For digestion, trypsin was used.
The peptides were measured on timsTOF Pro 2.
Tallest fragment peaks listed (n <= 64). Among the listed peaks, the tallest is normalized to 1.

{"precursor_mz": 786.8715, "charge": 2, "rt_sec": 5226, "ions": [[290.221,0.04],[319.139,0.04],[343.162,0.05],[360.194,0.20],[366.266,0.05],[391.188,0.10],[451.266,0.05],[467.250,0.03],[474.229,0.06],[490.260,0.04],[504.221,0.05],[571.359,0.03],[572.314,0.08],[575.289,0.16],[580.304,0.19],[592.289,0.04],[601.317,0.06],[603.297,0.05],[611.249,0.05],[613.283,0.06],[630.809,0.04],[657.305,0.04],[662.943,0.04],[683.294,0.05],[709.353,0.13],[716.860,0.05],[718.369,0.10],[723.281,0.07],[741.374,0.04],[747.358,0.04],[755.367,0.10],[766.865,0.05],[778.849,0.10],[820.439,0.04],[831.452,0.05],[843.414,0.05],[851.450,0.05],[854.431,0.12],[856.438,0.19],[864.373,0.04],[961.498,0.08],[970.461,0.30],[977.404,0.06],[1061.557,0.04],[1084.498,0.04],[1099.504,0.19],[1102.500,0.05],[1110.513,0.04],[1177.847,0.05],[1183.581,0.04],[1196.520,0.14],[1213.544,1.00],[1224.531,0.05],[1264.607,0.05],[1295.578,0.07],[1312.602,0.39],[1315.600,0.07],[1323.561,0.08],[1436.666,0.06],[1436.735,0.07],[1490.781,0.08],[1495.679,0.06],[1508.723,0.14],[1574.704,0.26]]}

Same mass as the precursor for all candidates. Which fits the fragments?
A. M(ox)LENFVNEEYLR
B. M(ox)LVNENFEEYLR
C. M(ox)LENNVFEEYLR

The answer is B. Looking at matched b and y ions, we get 7 for A, 9 for B and 7 for C.

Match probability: 99%
Matched peaks: 343.162 internal VNE, 360.194 b_3, 451.266 y_3, 474.229 b_4, 580.304 y_4, 709.353 y_5, 970.461 y_7, 1099.504 y_8, 1196.520 y_9-NH3, 1213.544 y_9, 1295.578 y_10-NH3, 1312.602 y_10